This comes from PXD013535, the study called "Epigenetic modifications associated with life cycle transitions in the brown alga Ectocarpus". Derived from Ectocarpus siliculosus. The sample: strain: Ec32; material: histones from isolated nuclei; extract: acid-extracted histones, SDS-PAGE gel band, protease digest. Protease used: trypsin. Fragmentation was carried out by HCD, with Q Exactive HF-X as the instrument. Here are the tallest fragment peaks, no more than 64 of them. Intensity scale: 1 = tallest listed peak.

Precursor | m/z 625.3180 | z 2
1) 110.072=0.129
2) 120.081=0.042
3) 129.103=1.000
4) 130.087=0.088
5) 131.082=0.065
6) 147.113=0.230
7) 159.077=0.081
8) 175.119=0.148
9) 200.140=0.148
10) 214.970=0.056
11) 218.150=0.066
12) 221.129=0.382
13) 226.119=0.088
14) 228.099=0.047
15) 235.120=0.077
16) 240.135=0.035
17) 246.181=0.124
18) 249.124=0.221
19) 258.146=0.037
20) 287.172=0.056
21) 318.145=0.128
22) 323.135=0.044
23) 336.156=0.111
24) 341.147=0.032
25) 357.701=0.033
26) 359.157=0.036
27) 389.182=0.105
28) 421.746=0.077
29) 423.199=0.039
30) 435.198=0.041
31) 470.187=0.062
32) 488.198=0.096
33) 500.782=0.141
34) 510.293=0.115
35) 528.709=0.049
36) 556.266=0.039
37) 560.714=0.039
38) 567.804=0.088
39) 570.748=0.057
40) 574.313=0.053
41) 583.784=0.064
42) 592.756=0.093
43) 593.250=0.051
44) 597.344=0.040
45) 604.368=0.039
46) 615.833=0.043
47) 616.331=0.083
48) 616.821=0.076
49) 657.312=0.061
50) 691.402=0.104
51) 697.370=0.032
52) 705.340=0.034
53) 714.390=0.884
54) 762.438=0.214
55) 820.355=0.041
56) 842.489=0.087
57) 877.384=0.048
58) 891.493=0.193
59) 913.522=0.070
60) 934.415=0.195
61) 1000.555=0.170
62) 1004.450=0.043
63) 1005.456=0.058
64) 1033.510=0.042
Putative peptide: DDKEASSSAIVK
P(correct): 99%
Mass error: +1.3 ppm
Matched intensity: 34%
Backbone bonds with an ion: 8 of 11
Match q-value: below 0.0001
Protein match: Signal peptide peptidase (signal, D8LBW2)
Location: 717-728
Taxon: Ectocarpus siliculosus
Measured neutral mass: 1248.621 Da
Residues the ladder does not order: S7-I10
Fragment ions:
- y1-H2O, 129.103
- y1-NH3, 130.087
- y1, 147.113
- y2, 246.181
- b3-H2O, 341.147
- b3, 359.157
- b4-H2O, 470.187
- b4, 488.198
- y10^2+, 510.293
- y11^2+, 567.804
- y6, 604.368
- y7, 691.402
- y8, 762.438
- y9, 891.493
- b10, 1004.450
Probably co-isolated: TFSAKPQSVQR, 2+, precursor 624.84. Ions: y1 175.119, b2 249.124, b3 336.156, y6 714.390, y7 842.489, y8 913.522, y9 1000.555